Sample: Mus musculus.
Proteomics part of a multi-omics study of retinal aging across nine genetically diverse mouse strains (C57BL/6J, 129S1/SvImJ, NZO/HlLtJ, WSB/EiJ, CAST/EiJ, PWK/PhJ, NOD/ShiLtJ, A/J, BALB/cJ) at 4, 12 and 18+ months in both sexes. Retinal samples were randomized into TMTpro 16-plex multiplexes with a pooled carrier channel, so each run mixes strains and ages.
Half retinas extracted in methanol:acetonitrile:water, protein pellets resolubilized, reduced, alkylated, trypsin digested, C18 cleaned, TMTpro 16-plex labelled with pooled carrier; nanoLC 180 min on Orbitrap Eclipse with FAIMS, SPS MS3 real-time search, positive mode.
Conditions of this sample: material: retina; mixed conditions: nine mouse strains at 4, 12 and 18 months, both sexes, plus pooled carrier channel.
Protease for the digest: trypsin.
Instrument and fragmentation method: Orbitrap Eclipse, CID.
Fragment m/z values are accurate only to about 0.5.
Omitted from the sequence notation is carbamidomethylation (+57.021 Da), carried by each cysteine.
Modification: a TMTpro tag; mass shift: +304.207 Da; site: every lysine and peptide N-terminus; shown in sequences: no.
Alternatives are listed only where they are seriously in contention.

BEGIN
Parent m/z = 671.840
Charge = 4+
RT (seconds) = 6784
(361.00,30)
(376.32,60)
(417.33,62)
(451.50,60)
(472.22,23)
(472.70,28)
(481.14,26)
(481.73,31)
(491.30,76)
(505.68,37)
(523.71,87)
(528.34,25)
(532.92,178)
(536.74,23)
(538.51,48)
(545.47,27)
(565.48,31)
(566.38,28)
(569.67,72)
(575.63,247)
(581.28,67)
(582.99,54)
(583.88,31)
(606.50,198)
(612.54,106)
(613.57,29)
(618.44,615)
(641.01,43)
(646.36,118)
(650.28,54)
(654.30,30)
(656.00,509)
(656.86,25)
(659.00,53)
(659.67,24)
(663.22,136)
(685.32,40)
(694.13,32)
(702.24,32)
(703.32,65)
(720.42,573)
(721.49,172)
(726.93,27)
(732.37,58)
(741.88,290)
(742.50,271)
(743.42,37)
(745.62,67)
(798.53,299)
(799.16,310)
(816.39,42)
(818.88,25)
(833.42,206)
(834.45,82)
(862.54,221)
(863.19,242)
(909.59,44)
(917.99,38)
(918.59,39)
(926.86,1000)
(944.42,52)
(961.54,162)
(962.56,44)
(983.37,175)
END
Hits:
1. IFFSDIHFGNIQQINDDGSGR (confident)
Share of listed intensity explained: 47%
Backbone bonds with an ion: 9 of 20
Source protein: Prolow-density lipoprotein receptor-related protein 1 (Lrp1, Q91ZX7)
Species: Mus musculus
Neutral mass: 2683.331 Da
Order not shown by the fragments: I1-F2, F3-N10, G18-R21
Marked peaks: 376.32 (y4); 491.30 (y5); 545.47 (y10²⁺); 565.48 (b2); 606.50 (y6); 703.32 (y7-NH3); 720.42 (y7); 721.49 (y7+i); 741.88 (b10²⁺); 798.53 (b11²⁺); 816.39 (y8-NH3); 833.42 (y8); 834.45 (y8+i); 862.54 (b12²⁺); 926.86 (b13²⁺); 961.54 (y9); 962.56 (y9+i); 983.37 (b14²⁺)